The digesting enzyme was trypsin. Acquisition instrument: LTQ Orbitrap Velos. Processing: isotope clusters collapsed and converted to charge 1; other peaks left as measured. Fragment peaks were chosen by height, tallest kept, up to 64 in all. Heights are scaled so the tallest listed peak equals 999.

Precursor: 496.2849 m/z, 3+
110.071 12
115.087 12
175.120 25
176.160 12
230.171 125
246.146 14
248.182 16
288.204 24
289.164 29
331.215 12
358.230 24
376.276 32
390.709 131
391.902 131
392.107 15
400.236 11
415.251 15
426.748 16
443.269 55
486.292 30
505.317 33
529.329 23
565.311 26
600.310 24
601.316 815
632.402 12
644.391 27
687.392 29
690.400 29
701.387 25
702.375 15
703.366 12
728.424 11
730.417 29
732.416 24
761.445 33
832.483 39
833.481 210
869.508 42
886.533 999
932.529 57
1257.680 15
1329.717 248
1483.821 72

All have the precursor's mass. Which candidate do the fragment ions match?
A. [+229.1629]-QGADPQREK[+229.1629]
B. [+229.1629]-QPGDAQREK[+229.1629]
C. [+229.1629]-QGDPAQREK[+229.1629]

A - [+229.1629]-QGADPQREK[+229.1629]. Matched ions (b and y): 9 for A, 5 for B and 6 for C.

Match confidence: secure, 99%
Ions assigned: 376.276 (y1); 505.317 (y2); 331.215 (y3²⁺); 886.533 (y5); 565.311 (y8²⁺); 358.230 (b1); 415.251 (b2); 486.292 (b3); 601.316 (b4); 644.391 (y3-NH3); 869.508 (y5-NH3); 230.171 (tag ion)